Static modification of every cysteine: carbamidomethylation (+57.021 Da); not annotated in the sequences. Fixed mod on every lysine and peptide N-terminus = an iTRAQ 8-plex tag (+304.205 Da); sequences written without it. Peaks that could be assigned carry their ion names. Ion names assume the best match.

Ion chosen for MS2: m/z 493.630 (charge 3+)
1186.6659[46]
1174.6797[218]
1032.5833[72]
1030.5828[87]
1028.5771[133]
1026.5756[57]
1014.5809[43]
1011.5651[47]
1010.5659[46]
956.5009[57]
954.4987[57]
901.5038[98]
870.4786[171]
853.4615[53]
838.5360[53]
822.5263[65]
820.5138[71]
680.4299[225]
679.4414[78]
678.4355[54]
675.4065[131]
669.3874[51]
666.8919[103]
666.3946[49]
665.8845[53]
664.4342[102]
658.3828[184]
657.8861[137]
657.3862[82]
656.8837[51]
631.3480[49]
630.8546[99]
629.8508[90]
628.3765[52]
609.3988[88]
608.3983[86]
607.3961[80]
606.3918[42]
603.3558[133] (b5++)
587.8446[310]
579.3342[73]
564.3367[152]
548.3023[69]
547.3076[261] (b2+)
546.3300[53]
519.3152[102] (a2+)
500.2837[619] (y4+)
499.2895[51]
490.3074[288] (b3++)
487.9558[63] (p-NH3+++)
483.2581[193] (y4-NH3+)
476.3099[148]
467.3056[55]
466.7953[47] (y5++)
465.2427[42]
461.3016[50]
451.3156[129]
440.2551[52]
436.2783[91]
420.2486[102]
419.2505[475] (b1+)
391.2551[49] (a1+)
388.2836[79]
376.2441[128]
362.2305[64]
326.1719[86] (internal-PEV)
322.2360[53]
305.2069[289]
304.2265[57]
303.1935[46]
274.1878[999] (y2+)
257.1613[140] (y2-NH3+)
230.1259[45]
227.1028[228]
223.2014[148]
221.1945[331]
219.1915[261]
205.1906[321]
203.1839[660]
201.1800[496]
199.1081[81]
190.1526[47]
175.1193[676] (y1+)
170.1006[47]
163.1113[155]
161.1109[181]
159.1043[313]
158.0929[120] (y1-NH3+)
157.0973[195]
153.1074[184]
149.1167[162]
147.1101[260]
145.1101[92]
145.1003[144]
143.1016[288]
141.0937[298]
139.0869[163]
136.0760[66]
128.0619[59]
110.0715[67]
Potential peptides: {"NQKPEVR": "highly likely"}
Modified residues: only the fixed ones | Elemental formula: C50[13C]14H111N19[15N]2O18 | Theoretical neutral mass: 1477.8826 Da | Matched intensity: 29% | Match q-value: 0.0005

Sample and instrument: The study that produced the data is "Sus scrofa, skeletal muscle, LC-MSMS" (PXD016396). The sample analysed here came from Sus scrofa domesticus. enzyme=trypsin. Note that the data were acquired on Orbitrap Fusion with HCD fragmentation.